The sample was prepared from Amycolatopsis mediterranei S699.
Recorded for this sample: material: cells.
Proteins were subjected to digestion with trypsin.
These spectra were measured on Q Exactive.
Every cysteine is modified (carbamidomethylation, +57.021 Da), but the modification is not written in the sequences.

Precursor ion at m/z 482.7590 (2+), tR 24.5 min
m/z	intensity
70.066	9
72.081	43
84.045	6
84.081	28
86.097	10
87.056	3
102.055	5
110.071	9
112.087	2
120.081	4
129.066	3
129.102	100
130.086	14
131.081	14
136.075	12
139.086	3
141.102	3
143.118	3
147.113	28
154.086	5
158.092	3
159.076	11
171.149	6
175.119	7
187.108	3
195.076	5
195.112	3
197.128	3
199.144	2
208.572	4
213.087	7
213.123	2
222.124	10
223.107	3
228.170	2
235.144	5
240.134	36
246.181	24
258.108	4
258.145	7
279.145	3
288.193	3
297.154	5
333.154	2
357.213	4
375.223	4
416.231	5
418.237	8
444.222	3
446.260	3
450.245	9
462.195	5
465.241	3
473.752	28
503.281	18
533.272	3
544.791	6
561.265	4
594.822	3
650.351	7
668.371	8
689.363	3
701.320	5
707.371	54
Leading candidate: EKGFGAEVK
Assignment confidence: very high, 99%
Modified residues: none
Calculated mass: 963.5025 Da
Mass error: +0.9 ppm
Bond coverage: 8 of 8
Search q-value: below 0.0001
Species: Amycolatopsis mediterranei
Identified fragments:
70.066	9	?
72.081	43	V immonium
84.045	6	E-H2O immonium
84.081	28	K-NH3 immonium
86.097	10	?
87.056	3	?
102.055	5	a1
110.071	9	?
112.087	2	?
120.081	4	F immonium
129.066	3	int. GA
129.102	100	y1-H2O
130.086	14	y1-NH3
131.081	14	?
136.075	12	?
139.086	3	?
141.102	3	?
143.118	3	?
147.113	28	y1
154.086	5	?
158.092	3	?
159.076	11	?
171.149	6	?
175.119	7	?
187.108	3	?
195.076	5	?
195.112	3	?
197.128	3	?
199.144	2	?
208.572	4	?
213.087	7	?
213.123	2	?
222.124	10	?
223.107	3	b4-NH3++
228.170	2	y2-H2O
235.144	5	?
240.134	36	b2-H2O
246.181	24	y2
258.108	4	int. GAE
258.145	7	b2
279.145	3	?
288.193	3	?
297.154	5	b3-H2O
333.154	2	int. GFGA
357.213	4	y3-H2O
375.223	4	y3
416.231	5	?
418.237	8	y8++
444.222	3	b4-H2O
446.260	3	y4
450.245	9	?
462.195	5	?
465.241	3	?
473.752	28	p-H2O++
503.281	18	y5
533.272	3	?
544.791	6	?
561.265	4	?
594.822	3	?
650.351	7	y6
668.371	8	?
689.363	3	y7-H2O
701.320	5	b7-H2O
707.371	54	y7